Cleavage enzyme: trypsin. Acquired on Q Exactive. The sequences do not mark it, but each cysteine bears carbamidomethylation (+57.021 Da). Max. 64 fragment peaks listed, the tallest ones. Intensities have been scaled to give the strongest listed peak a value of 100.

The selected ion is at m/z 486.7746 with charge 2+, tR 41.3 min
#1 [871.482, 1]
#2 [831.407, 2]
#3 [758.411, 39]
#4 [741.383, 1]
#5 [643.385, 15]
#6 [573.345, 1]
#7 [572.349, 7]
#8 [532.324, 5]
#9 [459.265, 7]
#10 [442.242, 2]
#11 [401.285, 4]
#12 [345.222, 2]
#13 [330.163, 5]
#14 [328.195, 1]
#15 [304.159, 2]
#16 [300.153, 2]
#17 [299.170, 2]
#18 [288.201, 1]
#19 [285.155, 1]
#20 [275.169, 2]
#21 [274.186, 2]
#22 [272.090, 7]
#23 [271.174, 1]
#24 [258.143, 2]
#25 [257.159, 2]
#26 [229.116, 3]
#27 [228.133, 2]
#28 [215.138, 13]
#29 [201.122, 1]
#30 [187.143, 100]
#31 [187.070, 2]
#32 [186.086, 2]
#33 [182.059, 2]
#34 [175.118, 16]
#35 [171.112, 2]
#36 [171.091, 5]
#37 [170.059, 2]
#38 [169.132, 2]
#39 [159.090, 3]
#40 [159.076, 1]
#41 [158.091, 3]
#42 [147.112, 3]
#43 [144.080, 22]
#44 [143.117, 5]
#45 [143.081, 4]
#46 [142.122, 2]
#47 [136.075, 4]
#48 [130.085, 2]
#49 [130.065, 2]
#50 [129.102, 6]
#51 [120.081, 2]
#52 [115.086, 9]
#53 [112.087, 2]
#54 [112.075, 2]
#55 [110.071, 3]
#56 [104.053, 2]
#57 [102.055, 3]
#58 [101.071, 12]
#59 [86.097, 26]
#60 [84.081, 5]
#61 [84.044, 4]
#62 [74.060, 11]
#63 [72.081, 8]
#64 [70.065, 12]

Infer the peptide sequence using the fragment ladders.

Since the precursor at m/z 486.7746 has charge 2+, its neutral mass is 971.535 Da.

From a start of water plus a proton (19.018), the y ions read from the C-terminal end:
y1 175.118: +156.100 = R
y2 274.186: +99.068 = V
y3 345.222: +71.036 = A
y4 459.265: +114.043 = N
y5 572.349: +113.084 = L/I
y6 643.385: +71.036 = A
y7 758.411: +115.026 = D
Delta (MH+ - last y): 214.13 = a gap, perhaps L/I + T

b ladder from the N-terminus, baseline proton = 1.007:
b2 215.138: +214.131 = a gap, perhaps L/I + T
b3 330.163: +115.025 = D

Partial sequence: [gap 214.131]DALNAVR. L is written for L/I.

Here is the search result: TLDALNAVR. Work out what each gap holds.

214.131: TL, 214.132 by calculation
Whole peptide: calculated 971.540 Da, measured 971.535.

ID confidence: 0.99
Peak assignments: a2 = 187.143 | y7 = 758.411 | Imm-L/I = 86.097 | y1 = 175.118 | y6 = 643.385 | b2 = 215.138 | a1 = 74.060 | Imm-V = 72.081 | y5 = 572.349 | y4 = 459.265 | internal AV-CO = 143.117 | b3 = 330.163 | y1-NH3 = 158.091 | internal LD = 229.116 | y2-NH3 = 257.159 | internal LN = 228.133 | internal NA = 186.086 | internal DA = 187.070 | internal LDA = 300.153 | y4-NH3 = 442.242 | Imm-R-NH3 = 112.087 | y2 = 274.186 | y3 = 345.222 | internal ALN = 299.170 | internal AV = 171.112 | internal NAV = 285.155 | internal DA-CO = 159.076 | internal LD-CO = 201.122 | y3-NH3 = 328.195 | y7-NH3 = 741.383